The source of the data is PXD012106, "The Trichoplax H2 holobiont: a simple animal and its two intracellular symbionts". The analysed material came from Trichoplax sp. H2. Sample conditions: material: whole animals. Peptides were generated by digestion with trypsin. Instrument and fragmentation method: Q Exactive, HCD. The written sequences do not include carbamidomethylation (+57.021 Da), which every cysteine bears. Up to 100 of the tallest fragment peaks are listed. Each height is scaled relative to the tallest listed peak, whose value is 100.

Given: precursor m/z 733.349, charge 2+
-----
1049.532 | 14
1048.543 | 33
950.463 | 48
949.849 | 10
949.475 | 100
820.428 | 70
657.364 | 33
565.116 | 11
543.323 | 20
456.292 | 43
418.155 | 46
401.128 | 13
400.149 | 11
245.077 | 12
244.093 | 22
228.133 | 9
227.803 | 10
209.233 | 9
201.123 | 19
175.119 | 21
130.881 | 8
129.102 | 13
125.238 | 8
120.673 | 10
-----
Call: SSNEVEYNSPIAR
ID confidence: secure, 99%
Mods: none; Theoretical neutral mass: 1464.6845 Da; Explained intensity: 69%; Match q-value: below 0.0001; Protein: FHA domain-containing protein (TRIADDRAFT_53967, B3RMJ2); Residues: 38-50; Neutral mass: 1464.683 Da
Peak labels: {"y1": 175.119, "int. NE": 244.093, "b4-H2O": 400.149, "b4-NH3": 401.128, "b4": 418.155, "y4": 456.292, "y5": 543.323, "y6": 657.364, "y7": 820.428, "y8": 949.475, "y9": 1048.543}